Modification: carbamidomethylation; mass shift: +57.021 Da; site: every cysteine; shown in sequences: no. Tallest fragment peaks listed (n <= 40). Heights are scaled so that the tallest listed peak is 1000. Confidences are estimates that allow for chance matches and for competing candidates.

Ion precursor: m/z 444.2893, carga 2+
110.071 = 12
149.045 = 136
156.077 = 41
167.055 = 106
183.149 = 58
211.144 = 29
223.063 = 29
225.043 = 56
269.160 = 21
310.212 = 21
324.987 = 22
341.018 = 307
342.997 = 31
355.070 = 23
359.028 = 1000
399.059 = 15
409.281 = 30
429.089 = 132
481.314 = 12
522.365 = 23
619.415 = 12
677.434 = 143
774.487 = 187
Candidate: LPPVLVLH (0.99)
Molecular formula: C44H74N10O9; Error: +0.0 ppm; Bond coverage: 5 of 7; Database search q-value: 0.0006; From protein: Ubiquitin carboxyl-terminal hydrolase 10 (USP10, Q14694); Position in protein: 678-685; Taxon: Homo sapiens
Peak assignments: immonium H at 110.071 | y1 at 156.077 | a2 at 183.149 | b2 at 211.144 | y2 at 269.160 | int(PVL) at 310.212 | int(PVLV) at 409.281 | y4 at 481.314 | int(PVLVL) at 522.365 | b6 at 619.415 | y6 at 677.434 | y7 at 774.487

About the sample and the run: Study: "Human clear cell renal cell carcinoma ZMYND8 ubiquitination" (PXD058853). Sample: Homo sapiens. The study asks how the ubiquitin ligase adaptor SPOP modifies ZMYND8 in clear cell renal cell carcinoma and drives mTOR inhibitor resistance. For this dataset, tagged ZMYND8 was co-expressed with ubiquitin and SPOP in 293T cells and immunopurified (anti-HA or anti-Flag) to map ubiquitination sites. 293T cells expressing HA- or Flag-tagged ZMYND8, ubiquitin and SPOP; anti-HA/anti-Flag agarose pull-down, SDS elution, trypsin digestion; EASY-nLC 1200 reversed-phase nanoLC, Orbitrap Exploris 480, HCD MS/MS, data-dependent acquisition. Sample details: strain: HEK293T; material: cell lysate immunoprecipitate; genotype: overexpression of tagged ZMYND8, ubiquitin and SPOP. enzyme=trypsin. Fragments with a clear isotope pattern were recalculated as singly charged ions.